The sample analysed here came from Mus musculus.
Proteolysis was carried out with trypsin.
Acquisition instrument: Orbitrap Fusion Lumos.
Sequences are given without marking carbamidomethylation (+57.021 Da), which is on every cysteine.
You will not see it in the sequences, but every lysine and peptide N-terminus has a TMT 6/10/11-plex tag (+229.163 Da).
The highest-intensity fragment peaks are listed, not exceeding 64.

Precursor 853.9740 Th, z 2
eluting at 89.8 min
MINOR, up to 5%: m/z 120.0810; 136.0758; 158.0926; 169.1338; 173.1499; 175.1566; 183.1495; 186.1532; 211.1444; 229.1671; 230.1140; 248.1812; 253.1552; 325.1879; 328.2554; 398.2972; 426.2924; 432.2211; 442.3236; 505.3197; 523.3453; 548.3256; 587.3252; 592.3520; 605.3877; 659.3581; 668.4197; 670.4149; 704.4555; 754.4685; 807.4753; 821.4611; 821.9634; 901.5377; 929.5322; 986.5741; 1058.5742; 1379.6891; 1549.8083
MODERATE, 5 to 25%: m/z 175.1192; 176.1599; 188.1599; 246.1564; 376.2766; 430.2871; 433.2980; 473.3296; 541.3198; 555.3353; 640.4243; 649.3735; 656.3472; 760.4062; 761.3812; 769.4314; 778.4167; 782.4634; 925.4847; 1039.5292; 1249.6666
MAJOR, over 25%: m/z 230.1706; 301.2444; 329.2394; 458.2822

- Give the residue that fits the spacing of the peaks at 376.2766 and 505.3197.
  A residue mass of 129.0426, that of glutamate (E), matches the observed gap of 129.0431.

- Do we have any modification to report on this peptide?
  No modification to report.

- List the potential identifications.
  #1 VEPLNFEGSEK - 99%

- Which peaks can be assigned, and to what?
  120.0810 immonium F | 183.1495 internal PL-CO | 211.1444 internal PL | 230.1706 whole tag | 301.2444 a1 | 325.1879 internal PLN | 329.2394 b1 | 376.2766 y1 | 430.2871 a2 | 458.2822 b2 | 505.3197 y2 | 555.3353 b3 | 592.3520 y3 | 640.4243 a4 | 649.3735 y4 | 668.4197 b4 | 754.4685 a5 | 760.4062 y5-H2O | 778.4167 y5 | 782.4634 b5 | 901.5377 a6 | 925.4847 y6 | 929.5322 b6 | 1039.5292 y7 | 1058.5742 b7 | 1249.6666 y9
Probable co-eluting peptide: VLYVQDSLEGEAR/2 at m/z 854.46, with 175.1192 y1 | 246.1564 y2 | 432.2211 y4 | 442.3236 b2 | 605.3877 b3 | 704.4555 b4 | 761.3812 y7 | 1379.6891 y12